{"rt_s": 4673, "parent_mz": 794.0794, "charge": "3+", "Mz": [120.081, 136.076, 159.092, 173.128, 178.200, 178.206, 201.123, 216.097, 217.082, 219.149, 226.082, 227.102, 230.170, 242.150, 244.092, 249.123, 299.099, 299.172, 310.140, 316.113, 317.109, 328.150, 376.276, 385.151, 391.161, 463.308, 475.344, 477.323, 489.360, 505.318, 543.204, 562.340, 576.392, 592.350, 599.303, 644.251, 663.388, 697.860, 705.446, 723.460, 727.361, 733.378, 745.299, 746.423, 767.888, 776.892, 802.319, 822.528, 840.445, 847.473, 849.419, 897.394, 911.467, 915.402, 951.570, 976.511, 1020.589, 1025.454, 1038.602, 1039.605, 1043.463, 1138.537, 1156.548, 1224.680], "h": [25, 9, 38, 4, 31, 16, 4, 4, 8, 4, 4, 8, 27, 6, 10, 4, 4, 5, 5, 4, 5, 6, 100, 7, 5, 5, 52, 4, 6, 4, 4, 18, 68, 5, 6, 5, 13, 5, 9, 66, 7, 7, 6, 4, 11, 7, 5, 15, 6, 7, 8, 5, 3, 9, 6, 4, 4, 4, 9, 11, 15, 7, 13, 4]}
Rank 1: GGSDPETTGIQIWSEVFTVK(+229.16)
Confidence: 99%
Modified residues: a TMT 6/10/11-plex tag on K20; Elemental formula: C104[13C]4H167N24[15N]O35; Error: +0.1 ppm; Bonds covered: 15 of 19; Source protein: Atlastin-3 (Atl3, Q91YH5); Position in protein: 110-129; Observed mass: 2379.216 Da; Order not shown by the fragments: G1-D4, P5-E6
Matched peaks: 120.081 (imm. F), 159.092 (imm. W), 173.128 (int(TV-CO)), 201.123 (int(TV)), 217.082 (int(SE)), 227.102 (int(PE)), 230.170 (whole tag), 242.150 (int(IQ)), 249.123 (int(FT)), 299.099 (b4-H2O), 299.172 (int(GIQ)), 310.140 (int(PET-H2O)), 317.109 (b4), 328.150 (int(PET)), 376.276 (y1), 475.344 (y2), 543.204 (b6), 576.392 (y3), 599.303 (int(PETTGI)), 644.251 (b7), 705.446 (y4-H2O), 723.460 (y4), 745.299 (b8), 802.319 (b9), 822.528 (y5), 897.394 (b10-H2O), 915.402 (b10), 951.570 (y6), 1020.589 (y7-H2O), 1025.454 (b11-H2O), 1038.602 (y7), 1039.605 (y7 isotope), 1043.463 (b11), 1138.537 (b12-H2O), 1156.548 (b12), 1224.680 (y8)

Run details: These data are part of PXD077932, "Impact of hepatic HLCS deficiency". In terms of species, the sample is from Mus musculus. The sample: run type: fraction series; material: liver; genotype: Hlcs floxed; time: 24 h fasted; tmt mix: eGFP-injected control and iCre-injected Hlcs liver knockout; fraction: 3. Protein digestion was performed with trypsin. The spectra come from Orbitrap Fusion Lumos, and fragmentation was by HCD.